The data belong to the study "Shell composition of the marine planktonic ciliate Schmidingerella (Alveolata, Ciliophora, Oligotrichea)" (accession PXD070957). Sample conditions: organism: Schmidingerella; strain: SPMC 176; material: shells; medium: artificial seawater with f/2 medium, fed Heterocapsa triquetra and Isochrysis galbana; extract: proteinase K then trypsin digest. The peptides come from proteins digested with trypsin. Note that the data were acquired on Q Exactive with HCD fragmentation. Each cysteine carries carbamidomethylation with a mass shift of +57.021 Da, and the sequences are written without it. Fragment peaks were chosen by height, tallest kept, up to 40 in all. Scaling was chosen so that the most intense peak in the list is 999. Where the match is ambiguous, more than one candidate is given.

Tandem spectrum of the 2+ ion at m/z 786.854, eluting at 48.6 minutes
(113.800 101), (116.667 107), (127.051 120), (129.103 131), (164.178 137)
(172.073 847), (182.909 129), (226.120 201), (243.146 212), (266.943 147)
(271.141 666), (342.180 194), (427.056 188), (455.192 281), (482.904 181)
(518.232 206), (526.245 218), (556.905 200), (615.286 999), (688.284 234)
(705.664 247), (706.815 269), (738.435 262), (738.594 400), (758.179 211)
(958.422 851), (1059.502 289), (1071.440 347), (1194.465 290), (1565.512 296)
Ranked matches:
* GNVAGDSKNDPPMEAA | strong, 90%
Mods: none
Theoretical neutral mass: 1571.6886 Da
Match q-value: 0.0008
Observed mass: 1571.693 Da
Peptide ends: one end was not made by the enzyme
Labelled peaks: 172.073: b2 | 243.146: a3 | 271.141: b3 | 342.180: b4 | 518.232: y5 | 615.286: y6 | 706.815: b14^2 | 958.422: b10